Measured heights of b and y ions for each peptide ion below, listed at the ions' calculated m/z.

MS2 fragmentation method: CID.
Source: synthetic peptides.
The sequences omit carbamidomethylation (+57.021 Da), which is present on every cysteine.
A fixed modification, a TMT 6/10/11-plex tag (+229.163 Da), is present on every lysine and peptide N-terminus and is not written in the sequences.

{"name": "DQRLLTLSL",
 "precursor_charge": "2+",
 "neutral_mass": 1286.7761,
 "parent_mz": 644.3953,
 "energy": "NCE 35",
 "mz": [219.134,345.197,428.266,473.256,478.790,535.332,578.848,629.357,815.535,855.525,943.594,956.573,1069.657],
 "h": [38,960,154,38,384,346,768,115,38,77,999,38,77],
 "annotation": ["y2","b1","b5++","b2","b6++","b7++","b8++","b3","y7","b5","y8","b6","b7"]}

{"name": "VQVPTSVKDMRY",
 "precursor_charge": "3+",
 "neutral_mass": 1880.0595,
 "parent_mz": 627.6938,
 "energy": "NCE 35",
 "mz": [329.239,457.297,469.223,471.257,556.366,564.308,584.250,649.416,663.358,706.929,712.892,754.466,772.450,776.921,841.498,941.508,1325.708],
 "h": [60,100,849,30,150,10,20,70,90,999,40,10,60,80,40,10,30],
 "annotation": ["b1","b2","y3","y5++","b3","y7++","y4","b8++","y9++","b9++","y10++","b5","b10++","y11++","b6","y5","y9"]}

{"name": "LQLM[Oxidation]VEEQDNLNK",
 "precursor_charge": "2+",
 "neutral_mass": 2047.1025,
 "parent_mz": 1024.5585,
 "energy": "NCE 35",
 "mz": [343.254,376.276,471.313,490.319,584.397,603.403,717.446,731.432,732.864,830.501,832.473,959.543,960.531,1088.586,1089.574,1216.645,1218.616,1317.685,1331.671,1445.714,1464.720,1558.798,1577.804,1672.841,1705.863],
 "h": [112,135,303,168,270,90,999,146,45,123,191,180,449,146,348,79,359,236,393,45,101,56,79,79,45],
 "annotation": ["b1","y1","b2","y2","b3","y3","y4","b4","y10++","b5","y5","b6","y6","b7","y7","b8","y8","y9","b9","b10","y10","b11","y11","b12","y12"]}

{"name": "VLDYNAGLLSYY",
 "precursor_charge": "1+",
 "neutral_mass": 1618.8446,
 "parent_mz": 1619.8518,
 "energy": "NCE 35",
 "mz": [557.350,720.413,834.456,905.493,962.514,1063.510,1075.599,1178.536,1188.683,1275.715,1291.620,1438.778],
 "h": [490,150,290,350,420,20,929,200,999,549,50,519],
 "annotation": ["b3","b4","b5","b6","b7","y9","b8","y10","b9","b10","y11","b11"]}

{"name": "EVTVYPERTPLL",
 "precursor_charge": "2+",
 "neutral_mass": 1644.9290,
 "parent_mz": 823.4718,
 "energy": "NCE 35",
 "mz": [342.239,359.213,413.245,443.286,458.281,544.311,559.329,594.835,599.388,602.332,644.369,652.856,658.397,701.382,728.430,757.924,825.483,918.513,988.546,1047.556,1087.615,1188.662,1203.657,1287.731,1304.705],
 "h": [30,120,20,20,130,20,170,90,190,240,50,450,470,220,30,999,10,30,270,90,120,220,20,200,40],
 "annotation": ["y3","b1","y7++","y4","b2","y9++","b3","y10++","y5","b8++","y11++","b9++","b4","b10++","y6","b11++","y7","b6","y8","b7","y9","y10","b8","y11","b9"]}

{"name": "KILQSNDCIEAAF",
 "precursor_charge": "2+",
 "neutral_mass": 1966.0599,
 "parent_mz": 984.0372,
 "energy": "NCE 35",
 "mz": [571.869,587.428,629.382,700.512,709.397,765.939,813.596,830.461,865.979,901.498,939.388,941.655,1028.687,1142.730,1257.757,1417.787,1530.871],
 "h": [10,30,240,40,210,190,50,749,999,959,20,70,10,20,70,20,30],
 "annotation": ["b6++","b1","b7++","b2","b8++","b9++","b3","b10++","b11++","b12++","y8","b4","b5","b6","b7","b8","b9"]}

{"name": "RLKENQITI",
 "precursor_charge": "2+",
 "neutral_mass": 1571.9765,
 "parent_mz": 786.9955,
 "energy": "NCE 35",
 "mz": [386.271,493.332,550.353,614.382,670.924,721.448,856.613,985.656,1074.636,1099.699,1187.720,1227.757,1340.841],
 "h": [40,200,170,999,799,549,20,60,30,30,60,30,20],
 "annotation": ["b1","b4++","b5++","b6++","b7++","b8++","b3","b4","y7","b5","y8","b6","b7"]}